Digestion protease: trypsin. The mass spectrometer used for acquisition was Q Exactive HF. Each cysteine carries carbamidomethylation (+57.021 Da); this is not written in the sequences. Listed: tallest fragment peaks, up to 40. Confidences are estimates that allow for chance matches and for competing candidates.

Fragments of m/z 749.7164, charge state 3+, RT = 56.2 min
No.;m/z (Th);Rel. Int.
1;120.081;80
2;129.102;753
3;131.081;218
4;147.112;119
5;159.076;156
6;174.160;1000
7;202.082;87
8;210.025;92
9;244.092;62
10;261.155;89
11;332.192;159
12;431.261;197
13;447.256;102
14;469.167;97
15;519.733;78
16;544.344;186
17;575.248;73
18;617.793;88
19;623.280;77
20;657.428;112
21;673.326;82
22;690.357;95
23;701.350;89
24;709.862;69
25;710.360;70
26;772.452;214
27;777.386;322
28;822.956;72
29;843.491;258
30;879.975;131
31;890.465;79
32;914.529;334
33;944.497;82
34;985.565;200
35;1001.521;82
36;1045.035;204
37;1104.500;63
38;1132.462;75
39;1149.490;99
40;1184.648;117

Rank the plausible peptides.
SASNENFRDQLAAADIIVANK
Probability: 0.99
Alternative assignments: none close

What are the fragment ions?
120.081 imm(F), 129.102 y1-H2O, 131.081 y2++, 147.112 y1, 159.076 b2, 202.082 int(SN), 244.092 int(NE), 261.155 y2, 332.192 y3, 431.261 y4, 544.344 y5, 575.248 b10++, 623.280 b11-NH3++, 657.428 y6, 772.452 y7, 822.956 y15++, 843.491 y8, 879.975 y16++, 914.529 y9, 944.497 y17++, 985.565 y10, 1001.521 y18++, 1045.035 y19++, 1132.462 b10-NH3, 1149.490 b10

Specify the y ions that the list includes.
y1, y2, y3, y4, y5, y6, y7, y8, y9, y10, y15, y16, y17, y18 and y19.

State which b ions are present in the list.
b2 and b10.

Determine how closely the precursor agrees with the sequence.
Referenced to the computed m/z of 749.7170, the error is -0.8 ppm.

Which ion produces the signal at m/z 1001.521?
The peak at m/z 1001.521 is assigned to y18++, which represents the last 18 residues (NENFRDQLAAADIIVANK), charge 2+.